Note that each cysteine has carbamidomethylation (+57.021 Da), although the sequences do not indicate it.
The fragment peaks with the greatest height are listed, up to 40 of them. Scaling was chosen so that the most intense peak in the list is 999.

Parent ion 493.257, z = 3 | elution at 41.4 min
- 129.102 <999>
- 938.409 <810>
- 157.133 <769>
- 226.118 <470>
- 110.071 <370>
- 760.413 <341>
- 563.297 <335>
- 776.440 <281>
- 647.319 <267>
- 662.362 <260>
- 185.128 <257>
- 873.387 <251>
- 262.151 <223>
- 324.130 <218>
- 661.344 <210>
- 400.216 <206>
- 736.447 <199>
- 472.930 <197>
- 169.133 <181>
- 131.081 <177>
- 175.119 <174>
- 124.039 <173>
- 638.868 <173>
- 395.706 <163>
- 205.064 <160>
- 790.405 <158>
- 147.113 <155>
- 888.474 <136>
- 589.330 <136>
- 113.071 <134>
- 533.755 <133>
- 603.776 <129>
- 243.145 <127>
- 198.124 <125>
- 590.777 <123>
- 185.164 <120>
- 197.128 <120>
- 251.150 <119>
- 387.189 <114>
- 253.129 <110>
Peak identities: [(147.113, "y1"), (938.409, "y8"), (533.755, "y9^2+"), (590.777, "y10^2+"), (647.319, "y11^2+"), (185.128, "b2"), (129.102, "y1-H2O"), (157.133, "a2")]
Proposed sequence: ALLNKPGYEEESK
Certainty: 0.90
Modified residues: none
Calculated monoisotopic mass: 1476.7460 Da
Intensity explained: 36%
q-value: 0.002
Peptide ends: one end was not made by the enzyme
Stretches of unproven order: A1-L2, P6-S12

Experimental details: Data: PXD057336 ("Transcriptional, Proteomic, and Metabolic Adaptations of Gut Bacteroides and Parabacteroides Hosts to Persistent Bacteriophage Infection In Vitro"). The protease here was trypsin. Mass spectrometer Orbitrap Exploris 480, fragmentation HCD.